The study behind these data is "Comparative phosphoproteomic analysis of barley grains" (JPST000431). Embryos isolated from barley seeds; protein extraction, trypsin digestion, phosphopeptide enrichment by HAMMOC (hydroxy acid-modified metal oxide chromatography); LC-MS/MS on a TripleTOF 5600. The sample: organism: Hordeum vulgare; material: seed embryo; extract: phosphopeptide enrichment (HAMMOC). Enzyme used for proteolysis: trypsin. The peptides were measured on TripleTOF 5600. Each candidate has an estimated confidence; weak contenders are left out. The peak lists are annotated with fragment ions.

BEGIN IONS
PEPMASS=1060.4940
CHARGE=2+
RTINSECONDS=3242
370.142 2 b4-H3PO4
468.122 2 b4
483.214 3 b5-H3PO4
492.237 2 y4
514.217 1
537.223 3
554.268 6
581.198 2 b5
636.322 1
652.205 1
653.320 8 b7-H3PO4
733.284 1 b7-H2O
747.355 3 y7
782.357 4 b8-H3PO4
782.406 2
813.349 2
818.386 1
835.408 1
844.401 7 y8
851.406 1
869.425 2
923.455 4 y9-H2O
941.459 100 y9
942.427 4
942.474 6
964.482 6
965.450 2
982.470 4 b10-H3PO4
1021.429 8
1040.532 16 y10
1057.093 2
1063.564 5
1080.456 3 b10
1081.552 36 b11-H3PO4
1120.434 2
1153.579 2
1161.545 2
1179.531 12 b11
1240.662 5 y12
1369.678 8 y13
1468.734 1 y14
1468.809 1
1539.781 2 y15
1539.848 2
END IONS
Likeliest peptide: S(+79.97)ENGLAVESIVPPPASSEEK
Certainty: 0.99
Competing matches: none in contention
Mods: phosphorylation on S1
Elemental formula: C87H143N22O37P
Precursor mass error: +0.6 ppm
Bond coverage: 10 of 19
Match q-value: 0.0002
Precursor neutral mass: 2118.973 Da